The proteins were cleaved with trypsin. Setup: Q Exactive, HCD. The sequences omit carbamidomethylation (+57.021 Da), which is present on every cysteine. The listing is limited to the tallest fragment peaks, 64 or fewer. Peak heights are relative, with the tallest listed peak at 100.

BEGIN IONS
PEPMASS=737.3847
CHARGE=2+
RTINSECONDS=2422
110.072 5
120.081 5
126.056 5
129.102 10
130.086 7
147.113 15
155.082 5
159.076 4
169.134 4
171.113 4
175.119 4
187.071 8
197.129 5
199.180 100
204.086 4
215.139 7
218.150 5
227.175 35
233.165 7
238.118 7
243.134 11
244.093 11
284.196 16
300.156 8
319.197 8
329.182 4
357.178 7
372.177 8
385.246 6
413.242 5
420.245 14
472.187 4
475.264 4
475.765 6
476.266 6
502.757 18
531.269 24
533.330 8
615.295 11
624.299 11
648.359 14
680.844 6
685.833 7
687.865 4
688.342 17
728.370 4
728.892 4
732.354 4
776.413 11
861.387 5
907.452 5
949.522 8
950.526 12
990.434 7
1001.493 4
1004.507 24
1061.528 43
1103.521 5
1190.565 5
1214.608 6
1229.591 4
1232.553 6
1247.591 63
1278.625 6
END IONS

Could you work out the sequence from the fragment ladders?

Precursor neutral mass is 1472.755 Da (m/z 737.3847, charge state 2+).

y series, reading in from the C-terminus, initial value water plus a proton (19.018):
y1 147.113: +128.095 = K
y2 218.150: +71.037 = A
y3 319.197: +101.047 = T
y4 420.245: +101.048 = T
y5 533.330: +113.085 = L/I
y6 648.359: +115.029 = D
y7 776.413: +128.054 = Q
y8 907.452: +131.039 = M
y9 1004.507: +97.055 = P
y10 1061.528: +57.021 = G
y11 1190.565: +129.037 = E
y12 1247.591: +57.026 = G
Delta mass, final y ion to intact peptide (MH+): 226.17 = tentatively L/I + L/I

b ions in order from the N-terminus, measured from a proton (1.007):
b2 227.175: +226.168 = tentatively L/I + L/I
b3 284.196: +57.021 = G
b4 413.242: +129.046 = E

Sequence with mass gaps: (226.168 Da)GEGPMQDLTTAK. Read L as L or I.

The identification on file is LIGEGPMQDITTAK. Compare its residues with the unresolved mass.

- LI: calculated 226.168, observed 226.168
The whole peptide comes to 1472.754 Da, against 1472.755 measured.

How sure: firm, 99%
Identified fragments: 147.113 y1+, 218.150 y2+, 319.197 y3+, 420.245 y4+, 533.330 y5+, 648.359 y6+, 776.413 y7+, 907.452 y8+, 1004.507 y9+, 502.757 y9++, 1061.528 y10+, 531.269 y10++, 1190.565 y11+, 1247.591 y12+, 624.299 y12++, 680.844 y13++, 227.175 b2+, 284.196 b3+, 413.242 b4+, 129.102 y1-H2O+, 130.086 y1-NH3+, 1229.591 y12-H2O+, 615.295 y12-H2O++, 199.180 a2+, 385.246 a4+, 728.370 precursor-H2O++, 155.082 internal GP, 159.076 internal GE-CO, 171.113 internal IG, 187.071 internal GE, 197.129 internal IT-H2O, 215.139 internal IT, 244.093 internal QD, 300.156 internal IGE, 357.178 internal QDI, 472.187 internal PMQD